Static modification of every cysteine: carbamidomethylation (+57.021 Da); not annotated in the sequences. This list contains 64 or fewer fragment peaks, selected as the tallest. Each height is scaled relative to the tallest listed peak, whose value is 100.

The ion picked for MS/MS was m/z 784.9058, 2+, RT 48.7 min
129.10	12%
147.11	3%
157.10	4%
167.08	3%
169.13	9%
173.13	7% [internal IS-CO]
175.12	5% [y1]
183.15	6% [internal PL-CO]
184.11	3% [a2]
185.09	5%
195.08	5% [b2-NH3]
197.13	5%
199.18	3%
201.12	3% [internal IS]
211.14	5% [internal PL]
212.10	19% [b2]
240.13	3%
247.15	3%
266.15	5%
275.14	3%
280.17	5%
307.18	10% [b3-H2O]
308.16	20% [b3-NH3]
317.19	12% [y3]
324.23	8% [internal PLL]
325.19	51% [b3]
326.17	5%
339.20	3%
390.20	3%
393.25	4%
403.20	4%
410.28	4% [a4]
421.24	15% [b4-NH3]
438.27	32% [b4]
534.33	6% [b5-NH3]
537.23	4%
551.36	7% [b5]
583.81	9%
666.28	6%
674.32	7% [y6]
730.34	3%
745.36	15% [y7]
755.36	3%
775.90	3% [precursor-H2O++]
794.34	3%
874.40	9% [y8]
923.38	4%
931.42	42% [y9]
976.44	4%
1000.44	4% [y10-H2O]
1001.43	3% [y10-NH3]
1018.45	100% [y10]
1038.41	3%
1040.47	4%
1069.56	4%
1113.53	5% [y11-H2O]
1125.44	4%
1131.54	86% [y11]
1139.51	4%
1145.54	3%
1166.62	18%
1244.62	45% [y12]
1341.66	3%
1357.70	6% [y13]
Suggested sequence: NPLLISGEANQDAAR
Confidence: confident, 99%
Molecular formula: C65H109N21O24; Calculated mass: 1567.7954 Da; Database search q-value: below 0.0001; Species: Pisum sativum; Stretches of unproven order: N1-P2, N10-D12

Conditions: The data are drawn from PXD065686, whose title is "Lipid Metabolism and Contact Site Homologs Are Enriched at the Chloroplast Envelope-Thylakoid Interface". The sample material stems from Lathyrus oleraceus. Peptides were produced with trypsin as the protease. The instrument used was Orbitrap Eclipse.